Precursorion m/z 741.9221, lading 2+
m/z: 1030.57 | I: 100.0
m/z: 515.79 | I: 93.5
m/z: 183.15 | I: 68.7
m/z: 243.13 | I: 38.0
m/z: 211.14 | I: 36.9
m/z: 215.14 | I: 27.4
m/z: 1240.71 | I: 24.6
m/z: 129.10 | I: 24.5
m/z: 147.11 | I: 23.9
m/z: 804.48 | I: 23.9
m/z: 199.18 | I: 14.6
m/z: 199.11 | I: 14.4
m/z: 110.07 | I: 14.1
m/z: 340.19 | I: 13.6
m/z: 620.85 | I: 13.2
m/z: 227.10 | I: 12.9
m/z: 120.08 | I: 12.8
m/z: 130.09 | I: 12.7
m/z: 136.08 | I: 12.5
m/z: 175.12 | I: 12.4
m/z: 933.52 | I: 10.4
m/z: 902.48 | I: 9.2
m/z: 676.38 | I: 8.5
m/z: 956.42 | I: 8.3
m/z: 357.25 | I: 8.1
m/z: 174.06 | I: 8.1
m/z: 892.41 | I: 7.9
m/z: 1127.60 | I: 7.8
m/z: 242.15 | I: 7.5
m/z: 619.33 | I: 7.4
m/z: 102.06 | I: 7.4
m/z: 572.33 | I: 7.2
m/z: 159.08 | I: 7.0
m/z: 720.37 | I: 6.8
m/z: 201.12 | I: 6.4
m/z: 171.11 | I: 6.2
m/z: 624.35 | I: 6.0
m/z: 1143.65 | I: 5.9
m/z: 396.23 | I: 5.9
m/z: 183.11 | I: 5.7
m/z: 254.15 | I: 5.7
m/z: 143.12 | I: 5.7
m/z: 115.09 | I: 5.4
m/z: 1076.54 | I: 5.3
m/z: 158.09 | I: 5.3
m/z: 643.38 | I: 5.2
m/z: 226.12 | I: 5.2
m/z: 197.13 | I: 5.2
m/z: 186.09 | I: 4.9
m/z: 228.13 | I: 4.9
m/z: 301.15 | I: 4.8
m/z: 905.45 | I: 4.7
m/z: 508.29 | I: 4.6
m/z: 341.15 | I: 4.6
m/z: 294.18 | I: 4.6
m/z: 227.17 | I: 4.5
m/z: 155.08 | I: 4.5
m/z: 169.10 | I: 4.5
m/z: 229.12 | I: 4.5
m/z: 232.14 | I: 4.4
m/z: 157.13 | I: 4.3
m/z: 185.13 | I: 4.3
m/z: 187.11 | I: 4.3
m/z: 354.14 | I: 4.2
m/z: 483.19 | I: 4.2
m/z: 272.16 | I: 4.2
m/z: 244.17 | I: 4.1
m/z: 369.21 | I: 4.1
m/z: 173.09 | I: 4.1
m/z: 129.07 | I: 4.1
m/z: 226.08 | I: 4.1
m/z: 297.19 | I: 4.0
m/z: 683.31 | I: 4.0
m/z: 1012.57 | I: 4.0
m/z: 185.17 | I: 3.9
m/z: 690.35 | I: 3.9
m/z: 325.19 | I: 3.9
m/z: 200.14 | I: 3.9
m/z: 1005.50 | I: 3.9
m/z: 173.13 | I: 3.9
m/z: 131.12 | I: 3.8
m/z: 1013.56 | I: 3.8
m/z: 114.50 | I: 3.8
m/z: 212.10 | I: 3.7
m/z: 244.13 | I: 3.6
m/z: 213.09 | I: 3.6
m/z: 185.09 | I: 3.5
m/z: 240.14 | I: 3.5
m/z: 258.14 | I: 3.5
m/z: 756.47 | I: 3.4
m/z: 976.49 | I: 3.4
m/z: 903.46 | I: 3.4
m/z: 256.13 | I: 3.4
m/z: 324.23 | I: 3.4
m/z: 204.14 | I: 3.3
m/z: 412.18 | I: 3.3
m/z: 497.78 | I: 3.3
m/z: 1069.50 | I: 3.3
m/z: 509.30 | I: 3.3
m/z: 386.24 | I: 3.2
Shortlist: {"IEPLPEGAIRPYK": "99%"}
Mods: none | Calculated monoisotopic mass: 1481.8242 Da | Explained intensity: 62% | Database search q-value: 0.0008 | Protein: UTP--glucose-1-phosphate uridylyltransferase (rml-1, Q9XUS5) | Protein positions: 93-105 | Taxon: Caenorhabditis elegans | Residues whose order the peaks leave open: I1-E2, G7-Y12
Peak annotations: 102.06 is Imm-E, 129.07 is internal GA, 129.10 is y1-H2O, 130.09 is y1-NH3, 136.08 is Imm-Y, 147.11 is y1, 157.13 is internal AI-CO, 183.15 is internal PL-CO, 185.13 is internal AI, 199.11 is internal EP-CO, 211.14 is internal PL, 215.14 is a2, 227.10 is internal EP, 242.15 is internal GAI, 243.13 is b2, 340.19 is b3, 515.79 is y9^2+, 572.33 is y10^2+, 620.85 is y11^2+, 624.35 is internal PEGAIR, 676.38 is y12-H2O^2+, 804.48 is y7, 933.52 is y8, 1012.57 is y9-H2O, 1013.56 is y9-NH3, 1030.57 is y9, 1143.65 is y10, 1240.71 is y11

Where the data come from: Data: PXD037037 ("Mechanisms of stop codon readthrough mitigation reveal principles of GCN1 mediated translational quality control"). Species listed for the study: Caenorhabditis elegans and Homo sapiens. Enzymatic digestion was performed using trypsin. For these measurements the instrument was Q Exactive HF and fragmentation was done by HCD.